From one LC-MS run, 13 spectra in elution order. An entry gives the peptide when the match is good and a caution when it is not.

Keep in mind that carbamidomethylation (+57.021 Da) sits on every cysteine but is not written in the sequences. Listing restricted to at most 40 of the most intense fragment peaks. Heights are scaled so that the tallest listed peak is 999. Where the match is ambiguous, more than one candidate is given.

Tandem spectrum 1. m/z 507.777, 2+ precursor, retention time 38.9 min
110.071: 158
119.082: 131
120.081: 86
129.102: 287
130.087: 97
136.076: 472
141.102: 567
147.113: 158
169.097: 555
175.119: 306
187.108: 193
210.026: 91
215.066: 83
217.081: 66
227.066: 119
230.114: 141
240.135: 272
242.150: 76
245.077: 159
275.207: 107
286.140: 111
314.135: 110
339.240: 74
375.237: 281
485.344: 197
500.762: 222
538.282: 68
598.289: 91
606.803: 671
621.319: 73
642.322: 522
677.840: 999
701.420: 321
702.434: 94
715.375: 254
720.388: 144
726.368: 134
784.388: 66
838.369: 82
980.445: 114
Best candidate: [Acetyl]-GDVSEPIKK [0.90]
Mods: acetylation on the N-terminus | Explained intensity: 17% | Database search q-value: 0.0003 | From protein: Neurochondrin-like protein (A0A8R1WEC6)
Interpreted peaks: 147.113 y1; 275.207 y2; 485.344 y4; 701.420 y6; 215.066 b2; 314.135 b3; 129.102 y1-H2O; 130.087 y1-NH3; 286.140 a3

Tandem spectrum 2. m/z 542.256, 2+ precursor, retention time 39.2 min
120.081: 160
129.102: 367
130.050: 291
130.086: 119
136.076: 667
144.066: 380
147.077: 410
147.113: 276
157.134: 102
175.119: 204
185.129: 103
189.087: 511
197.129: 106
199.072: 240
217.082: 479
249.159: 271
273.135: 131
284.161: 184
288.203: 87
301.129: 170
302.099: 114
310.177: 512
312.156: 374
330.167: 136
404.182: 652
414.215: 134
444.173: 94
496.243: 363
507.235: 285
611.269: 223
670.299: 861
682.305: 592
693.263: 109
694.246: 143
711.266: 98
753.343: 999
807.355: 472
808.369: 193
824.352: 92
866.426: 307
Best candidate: LYHYNMSR [0.98]
Mods: none | Explained intensity: 30% | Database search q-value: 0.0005 | From protein: Alcohol dehydrogenase (101745470, A0A8R2AH85)
Interpreted peaks: 175.119 y1; 507.235 y4; 670.299 y5; 807.355 y6; 404.182 y6 2+; 414.215 b3; 249.159 a2; 136.076 immonium Y

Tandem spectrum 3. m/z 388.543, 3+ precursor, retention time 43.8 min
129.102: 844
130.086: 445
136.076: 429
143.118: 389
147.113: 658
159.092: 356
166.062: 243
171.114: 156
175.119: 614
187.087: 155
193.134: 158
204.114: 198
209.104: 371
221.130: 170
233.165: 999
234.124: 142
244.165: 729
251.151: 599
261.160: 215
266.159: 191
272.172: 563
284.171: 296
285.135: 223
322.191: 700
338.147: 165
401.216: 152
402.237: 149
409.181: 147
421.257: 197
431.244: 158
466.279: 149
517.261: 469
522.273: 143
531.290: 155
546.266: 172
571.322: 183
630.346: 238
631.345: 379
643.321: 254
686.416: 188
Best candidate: AHEALAAVEPR [0.99]
Mods: none | Explained intensity: 18% | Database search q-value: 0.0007 | From protein: Signal recognition particle subunit SRP72 (A0A8R2M5E1)
Interpreted peaks: 175.119 y1; 272.172 y2; 401.216 y3; 571.322 y5; 209.104 b2; 338.147 b3; 409.181 b4; 522.273 b5

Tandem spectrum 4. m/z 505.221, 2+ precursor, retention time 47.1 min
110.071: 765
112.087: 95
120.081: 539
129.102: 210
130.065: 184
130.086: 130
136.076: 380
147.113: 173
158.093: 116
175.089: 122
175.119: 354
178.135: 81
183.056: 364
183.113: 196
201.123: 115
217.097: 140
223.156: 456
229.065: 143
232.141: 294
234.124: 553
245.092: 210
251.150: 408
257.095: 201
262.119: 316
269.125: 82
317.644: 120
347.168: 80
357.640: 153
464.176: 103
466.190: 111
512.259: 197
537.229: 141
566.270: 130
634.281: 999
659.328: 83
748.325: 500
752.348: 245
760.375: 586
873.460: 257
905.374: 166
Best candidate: NFNPAMCR [0.99]
Mods: only the fixed ones | Explained intensity: 39% | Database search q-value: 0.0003 | From protein: Succinyl-CoA:3-ketoacid-coenzyme A transferase (A0A8R2C940)
Interpreted peaks: 175.119 y1; 466.190 y3; 537.229 y4; 634.281 y5; 317.644 y5 2+; 748.325 y6; 262.119 b2; 158.093 y1-NH3; 245.092 b2-NH3; 234.124 a2; 112.087 immonium R-NH3; 120.081 immonium F

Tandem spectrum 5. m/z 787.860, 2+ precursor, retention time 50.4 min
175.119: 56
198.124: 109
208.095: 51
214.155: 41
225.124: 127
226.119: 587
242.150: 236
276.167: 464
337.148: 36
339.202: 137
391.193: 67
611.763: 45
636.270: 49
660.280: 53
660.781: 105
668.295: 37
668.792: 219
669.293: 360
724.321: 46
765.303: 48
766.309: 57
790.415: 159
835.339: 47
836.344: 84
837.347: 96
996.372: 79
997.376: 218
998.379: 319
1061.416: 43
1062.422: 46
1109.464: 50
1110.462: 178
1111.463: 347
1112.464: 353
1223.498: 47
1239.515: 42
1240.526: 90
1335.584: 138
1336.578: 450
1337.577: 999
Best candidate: IQPQICAEEDDTR [0.99]
Mods: only the fixed ones | Explained intensity: 17% | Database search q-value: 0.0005
Interpreted peaks: 175.119 y1; 276.167 y2; 391.193 y3; 835.339 y7; 242.150 b2; 339.202 b3; 225.124 b2-NH3; 214.155 a2

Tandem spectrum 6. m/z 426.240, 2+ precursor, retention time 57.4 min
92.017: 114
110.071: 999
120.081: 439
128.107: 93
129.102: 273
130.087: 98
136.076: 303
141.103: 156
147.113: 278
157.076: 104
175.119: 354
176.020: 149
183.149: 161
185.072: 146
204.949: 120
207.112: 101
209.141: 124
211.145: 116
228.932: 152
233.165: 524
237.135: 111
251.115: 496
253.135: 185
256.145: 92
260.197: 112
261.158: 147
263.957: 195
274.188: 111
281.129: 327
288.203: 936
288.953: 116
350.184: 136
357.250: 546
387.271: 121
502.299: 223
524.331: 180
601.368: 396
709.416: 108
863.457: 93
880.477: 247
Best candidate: [Acetyl]-AHVVDLR [0.98]
Mods: acetylation on the N-terminus | Explained intensity: 37% | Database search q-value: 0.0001 | From protein: Aromatic amino acid beta-eliminating lyase/threonine aldolase domain-containing protein (A0A8R2AQI7)
Interpreted peaks: 175.119 y1; 288.203 y2; 502.299 y4; 601.368 y5; 251.115 b2; 350.184 b3; 110.071 immonium H
Probable co-eluting peptide: LWVGNGQHIVR (3+, m/z 426.91): 274.188 y2; 387.271 y3; 524.331 y4; 709.416 y6; 880.477 y8

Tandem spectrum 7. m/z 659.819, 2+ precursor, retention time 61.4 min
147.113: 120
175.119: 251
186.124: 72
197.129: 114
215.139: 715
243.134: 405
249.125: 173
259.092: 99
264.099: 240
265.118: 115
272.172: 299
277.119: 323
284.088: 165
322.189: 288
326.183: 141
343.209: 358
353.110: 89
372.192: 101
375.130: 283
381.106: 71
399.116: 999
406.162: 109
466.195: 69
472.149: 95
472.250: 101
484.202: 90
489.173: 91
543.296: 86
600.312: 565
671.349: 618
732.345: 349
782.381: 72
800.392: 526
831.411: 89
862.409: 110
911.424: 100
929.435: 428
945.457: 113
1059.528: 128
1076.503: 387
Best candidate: ELFEEAGAEPAR [0.99]
Mods: none | Explained intensity: 57% | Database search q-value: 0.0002
Interpreted peaks: 175.119 y1; 343.209 y3; 472.250 y4; 600.312 y6; 671.349 y7; 800.392 y8; 929.435 y9; 1076.503 y10; 243.134 b2; 326.183 y3-NH3; 782.381 y8-H2O; 911.424 y9-H2O; 372.192 b3-H2O; 215.139 a2; 249.125 int(FE-CO); 259.092 int(EE); 277.119 int(FE); 406.162 int(FEE)

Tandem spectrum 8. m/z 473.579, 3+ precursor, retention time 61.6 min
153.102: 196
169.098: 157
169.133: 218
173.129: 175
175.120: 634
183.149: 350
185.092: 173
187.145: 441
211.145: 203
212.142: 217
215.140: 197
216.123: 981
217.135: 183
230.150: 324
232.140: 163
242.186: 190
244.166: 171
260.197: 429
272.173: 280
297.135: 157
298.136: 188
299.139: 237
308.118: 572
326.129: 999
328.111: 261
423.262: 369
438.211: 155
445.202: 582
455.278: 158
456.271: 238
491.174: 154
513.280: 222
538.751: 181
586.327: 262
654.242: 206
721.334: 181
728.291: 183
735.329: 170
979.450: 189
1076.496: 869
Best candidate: LTKPDDYYYLK [0.99]
Mods: none | Explained intensity: 27% | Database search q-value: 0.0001
Interpreted peaks: 260.197 y2; 423.262 y3; 586.327 y4; 979.450 y7; 1076.496 y8; 538.751 y8 2+; 215.140 b2; 242.186 y2-H2O; 187.145 a2; 654.242 int(PDDYY)

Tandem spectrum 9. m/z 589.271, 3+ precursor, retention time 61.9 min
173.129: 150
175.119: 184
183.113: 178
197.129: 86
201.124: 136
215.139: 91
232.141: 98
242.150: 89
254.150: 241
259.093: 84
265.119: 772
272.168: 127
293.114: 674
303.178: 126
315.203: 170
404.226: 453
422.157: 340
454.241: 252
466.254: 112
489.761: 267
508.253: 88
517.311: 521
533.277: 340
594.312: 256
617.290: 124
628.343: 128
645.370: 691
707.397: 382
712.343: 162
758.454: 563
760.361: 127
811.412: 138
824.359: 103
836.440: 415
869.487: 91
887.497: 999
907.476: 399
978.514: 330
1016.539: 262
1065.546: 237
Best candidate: HLEQFGVMGDSATAM[Oxidation]R [0.75]; or HLEQFGVM[Oxidation]GDSATAMR [0.15]
Interpreted peaks for the leading candidate: 175.119 y1; 824.359 y8; 508.253 b4; 712.343 b6; 811.412 b7; 760.361 y8-CH4SO

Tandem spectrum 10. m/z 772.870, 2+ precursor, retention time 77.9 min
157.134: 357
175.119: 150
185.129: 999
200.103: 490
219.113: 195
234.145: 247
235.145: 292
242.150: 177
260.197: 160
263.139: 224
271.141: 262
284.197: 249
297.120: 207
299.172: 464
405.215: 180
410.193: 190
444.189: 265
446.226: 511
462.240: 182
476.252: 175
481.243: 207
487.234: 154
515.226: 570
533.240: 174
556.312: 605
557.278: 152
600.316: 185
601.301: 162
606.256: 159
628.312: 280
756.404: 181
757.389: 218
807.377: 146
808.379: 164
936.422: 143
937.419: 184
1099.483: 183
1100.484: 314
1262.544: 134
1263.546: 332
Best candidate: IAVYYESLCPDSK [0.90]
Mods: only the fixed ones | Explained intensity: 24% | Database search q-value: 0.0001 | From protein: Lysosomal thiol reductase IP30 (692888, A0A8R2G8H0)
Interpreted peaks: 234.145 y2; 446.226 y4; 606.256 y5; 185.129 b2; 284.197 b3; 157.134 a2

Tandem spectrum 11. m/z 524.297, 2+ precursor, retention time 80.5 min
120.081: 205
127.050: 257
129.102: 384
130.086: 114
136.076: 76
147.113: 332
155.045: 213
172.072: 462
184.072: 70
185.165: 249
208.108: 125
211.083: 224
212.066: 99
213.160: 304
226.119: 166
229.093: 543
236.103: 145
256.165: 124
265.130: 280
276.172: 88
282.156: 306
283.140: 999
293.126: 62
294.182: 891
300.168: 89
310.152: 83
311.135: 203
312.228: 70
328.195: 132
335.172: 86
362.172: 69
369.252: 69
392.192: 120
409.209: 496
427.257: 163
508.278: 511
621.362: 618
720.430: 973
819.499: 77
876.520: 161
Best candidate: GNGVVIVDFK [0.99]
Mods: none | Explained intensity: 73% | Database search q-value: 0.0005
Interpreted peaks: 147.113 y1; 294.182 y2; 409.209 y3; 508.278 y4; 621.362 y5; 720.430 y6; 819.499 y7; 876.520 y8; 172.072 b2; 229.093 b3; 129.102 y1-H2O; 130.086 y1-NH3; 276.172 y2-H2O; 155.045 b2-NH3; 211.083 b3-H2O; 212.066 b3-NH3; 310.152 b4-H2O; 311.135 b4-NH3; 185.165 int(VI-CO); 213.160 int(VI); 256.165 int(GVV); 312.228 int(VVI); 362.172 int(VDF); 369.252 int(GVVI); 427.257 int(VIVD); 120.081 immonium F

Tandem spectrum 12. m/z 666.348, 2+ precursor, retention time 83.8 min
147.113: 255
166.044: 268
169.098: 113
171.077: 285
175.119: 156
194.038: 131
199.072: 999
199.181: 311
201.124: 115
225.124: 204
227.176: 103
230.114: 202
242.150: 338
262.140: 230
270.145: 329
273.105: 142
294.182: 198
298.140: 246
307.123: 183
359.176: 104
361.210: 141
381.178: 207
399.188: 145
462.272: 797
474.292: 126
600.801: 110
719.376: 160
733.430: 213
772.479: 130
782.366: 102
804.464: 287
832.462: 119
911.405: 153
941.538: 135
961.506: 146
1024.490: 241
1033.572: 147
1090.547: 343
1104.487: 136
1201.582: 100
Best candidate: LQEELNMLVDK [0.99]
Mods: none | Explained intensity: 27% | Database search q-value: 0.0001 | From protein: 26S proteasome non-ATPase regulatory subunit 2 (A0A8R1WNQ0)
Interpreted peaks: 147.113 y1; 262.140 y2; 361.210 y3; 474.292 y4; 719.376 y6; 832.462 y7; 961.506 y8; 1090.547 y9; 242.150 b2; 1201.582 y10-NH3; 600.801 y10-H2O 2+; 225.124 b2-NH3; 359.176 int(LNM)

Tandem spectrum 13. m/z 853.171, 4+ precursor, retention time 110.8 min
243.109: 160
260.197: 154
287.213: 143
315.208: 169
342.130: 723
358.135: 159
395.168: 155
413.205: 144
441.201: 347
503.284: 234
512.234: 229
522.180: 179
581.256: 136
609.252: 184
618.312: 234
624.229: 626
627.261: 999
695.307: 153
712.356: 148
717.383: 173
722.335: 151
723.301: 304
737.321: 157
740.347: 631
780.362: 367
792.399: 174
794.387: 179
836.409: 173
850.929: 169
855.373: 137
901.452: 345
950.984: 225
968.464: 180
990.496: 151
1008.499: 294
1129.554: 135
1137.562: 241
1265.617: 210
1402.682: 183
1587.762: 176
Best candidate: EVPEDVADILANQDVTINAHQFCIVDENLK [0.99]
Mods: only the fixed ones | Explained intensity: 69% | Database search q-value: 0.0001
Interpreted peaks: 260.197 y2; 503.284 y4; 618.312 y5; 717.383 y6; 990.496 y8; 1137.562 y9; 1265.617 y10; 1402.682 y11; 1587.762 y13; 794.387 y13 2+; 850.929 y14 2+; 901.452 y15 2+; 950.984 y16 2+; 1008.499 y17 2+; 1129.554 y19 2+; 740.347 b7; 855.373 b8; 968.464 b9; 722.335 b7-H2O; 712.356 a7; 243.109 int(NQ); 342.130 int(PED); 358.135 int(NQD); 441.201 int(VPED); 512.234 int(PEDVA); 627.261 int(PEDVAD)

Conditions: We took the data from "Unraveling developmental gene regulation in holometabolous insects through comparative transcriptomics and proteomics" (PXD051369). Species: Bombyx mori. Recorded for this sample: material: whole animal; time: egg, freshly laid (white); stage: egg. Peptides were produced with trypsin as the protease. Acquired on Orbitrap Exploris 480 with HCD.